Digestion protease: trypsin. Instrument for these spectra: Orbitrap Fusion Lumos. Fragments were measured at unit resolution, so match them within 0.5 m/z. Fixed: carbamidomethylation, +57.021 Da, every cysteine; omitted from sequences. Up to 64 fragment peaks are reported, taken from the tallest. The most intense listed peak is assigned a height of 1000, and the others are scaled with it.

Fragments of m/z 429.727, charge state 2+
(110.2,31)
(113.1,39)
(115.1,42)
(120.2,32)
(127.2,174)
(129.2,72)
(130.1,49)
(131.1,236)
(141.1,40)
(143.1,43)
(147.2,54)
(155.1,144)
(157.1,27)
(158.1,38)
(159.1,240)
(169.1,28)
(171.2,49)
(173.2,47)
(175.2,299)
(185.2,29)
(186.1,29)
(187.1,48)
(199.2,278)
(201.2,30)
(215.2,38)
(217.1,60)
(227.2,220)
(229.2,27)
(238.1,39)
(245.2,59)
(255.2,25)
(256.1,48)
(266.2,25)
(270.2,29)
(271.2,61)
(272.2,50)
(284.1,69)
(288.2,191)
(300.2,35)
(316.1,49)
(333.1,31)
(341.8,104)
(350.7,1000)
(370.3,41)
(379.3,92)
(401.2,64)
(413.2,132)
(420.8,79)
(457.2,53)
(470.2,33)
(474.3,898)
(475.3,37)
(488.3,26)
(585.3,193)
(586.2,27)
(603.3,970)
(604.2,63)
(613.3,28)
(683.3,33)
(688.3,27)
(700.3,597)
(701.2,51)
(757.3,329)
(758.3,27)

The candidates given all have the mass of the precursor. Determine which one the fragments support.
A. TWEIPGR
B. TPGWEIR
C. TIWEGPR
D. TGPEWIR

The answer is D, TGPEWIR.

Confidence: near certain
Marked peaks: 131.1 a2, 141.1 b2-H2O, 157.1 y1-H2O, 158.1 y1-NH3, 175.2 y1, 238.1 b3-H2O, 256.1 b3, 270.2 y2-H2O, 271.2 y2-NH3, 288.2 y2, 341.8 y5-H2O++, 350.7 y5++, 379.3 y6++, 457.2 y3-NH3, 474.3 y3, 475.3 y3 iso1, 585.3 y4-H2O, 603.3 y4, 604.2 y4 iso1, 683.3 y5-NH3, 700.3 y5, 701.2 y5 iso1, 757.3 y6, 758.3 y6 iso1